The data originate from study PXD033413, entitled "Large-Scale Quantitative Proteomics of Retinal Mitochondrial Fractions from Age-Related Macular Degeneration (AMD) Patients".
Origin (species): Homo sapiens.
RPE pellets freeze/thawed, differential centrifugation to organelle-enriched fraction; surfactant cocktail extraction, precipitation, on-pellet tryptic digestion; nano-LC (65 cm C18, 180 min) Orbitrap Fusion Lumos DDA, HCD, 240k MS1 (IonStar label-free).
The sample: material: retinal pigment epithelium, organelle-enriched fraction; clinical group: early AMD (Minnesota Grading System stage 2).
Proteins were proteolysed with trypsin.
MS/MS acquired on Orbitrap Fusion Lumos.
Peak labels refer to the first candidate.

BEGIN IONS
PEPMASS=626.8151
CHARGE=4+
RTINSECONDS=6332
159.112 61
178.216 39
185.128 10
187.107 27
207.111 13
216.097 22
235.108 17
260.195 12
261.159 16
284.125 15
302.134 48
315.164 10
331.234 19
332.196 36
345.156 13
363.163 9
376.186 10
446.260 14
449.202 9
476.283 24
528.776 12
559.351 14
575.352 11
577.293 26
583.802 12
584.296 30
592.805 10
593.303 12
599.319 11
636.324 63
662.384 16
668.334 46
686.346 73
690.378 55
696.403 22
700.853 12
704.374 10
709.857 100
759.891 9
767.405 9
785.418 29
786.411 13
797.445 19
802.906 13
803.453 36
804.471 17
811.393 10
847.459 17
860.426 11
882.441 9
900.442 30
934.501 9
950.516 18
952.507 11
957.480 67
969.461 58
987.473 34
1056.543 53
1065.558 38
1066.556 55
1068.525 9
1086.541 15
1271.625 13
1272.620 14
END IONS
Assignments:
260.20 → y2
331.23 → y3
446.26 → y4
559.35 → y5
696.40 → y6
797.45 → y7
957.48 → y8
1056.54 → y9
528.78 → y9(2+)
592.81 → y10(2+)
1271.63 → y11
636.32 → y11(2+)
709.86 → y12(2+)
802.91 → y14(2+)
860.43 → y15(2+)
599.32 → b6
686.35 → b7
785.42 → b8
900.44 → b9
987.47 → b10
1086.54 → b11
583.80 → y10-18(2+)
584.30 → y10-17(2+)
700.85 → y12-18(2+)
668.33 → b7-18
767.41 → b8-18
882.44 → b9-18
969.46 → b10-18
1068.53 → b11-18
159.11 → internal-SV-28
185.13 → internal-AL
187.11 → internal-SV
207.11 → internal-FS-28
216.10 → internal-SQ
235.11 → internal-FS
284.13 → internal-SVD-18
302.13 → internal-SVD
315.16 → internal-SQV
345.16 → internal-FSQ-18
363.16 → internal-FSQ
449.20 → internal-DSVF
593.30 → y10(2+) iso1
1272.62 → y11 iso1
Peptide candidates:
- KVNAEGSVDSVFSQVC(+57.02)THLDALK	0.99
Modifications: carbamidomethylation on C16 | Elemental formula: C107H174N30O37S | Calculated monoisotopic mass: 2503.2377 Da | Precursor error: -2.6 ppm | Backbone bonds with an ion: 16 of 22 | Organism: Homo sapiens | Neutral mass: 2503.231 Da | Residues whose order the peaks leave open: K1-G6, L22-K23